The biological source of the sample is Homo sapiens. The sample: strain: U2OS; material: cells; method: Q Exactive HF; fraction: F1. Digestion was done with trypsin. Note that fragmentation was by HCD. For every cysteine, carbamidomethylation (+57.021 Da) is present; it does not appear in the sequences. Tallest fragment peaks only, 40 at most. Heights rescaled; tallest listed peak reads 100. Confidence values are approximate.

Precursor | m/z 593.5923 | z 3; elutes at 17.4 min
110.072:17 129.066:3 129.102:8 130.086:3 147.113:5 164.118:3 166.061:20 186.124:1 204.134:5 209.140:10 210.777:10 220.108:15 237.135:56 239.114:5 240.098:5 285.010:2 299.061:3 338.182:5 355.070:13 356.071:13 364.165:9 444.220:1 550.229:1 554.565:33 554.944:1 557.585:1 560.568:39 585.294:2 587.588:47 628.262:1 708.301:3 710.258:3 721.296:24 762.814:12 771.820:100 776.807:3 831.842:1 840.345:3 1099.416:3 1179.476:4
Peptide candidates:
- VHTGERPYECGECGK (65%)
- VHTGERPYQ[+0.9840]CGECGK (20%)
Another sequence also explains some of the peaks.
Marked peaks, taking the likeliest candidate: 771.82 is y13++ | 237.14 is b2+ | 587.59 is prec-H2O+++ | 560.57 is y14+++ | 721.30 is y12++ | 110.07 is imm. H | 762.81 is y13-H2O++ | 209.14 is a2+ | 364.17 is y3+ | 129.10 is y1-H2O+ | 239.11 is int HT | 204.13 is y2+ | 147.11 is y1+ | 338.18 is b3+ | 130.09 is y1-NH3+ | 840.35 is y14++ | 710.26 is y6+ | 1099.42 is y9+ | 708.30 is b12++ | 550.23 is y5+ | 831.84 is y14-NH3++ | 628.26 is y10++ | 186.12 is y2-H2O+ | 444.22 is int TGER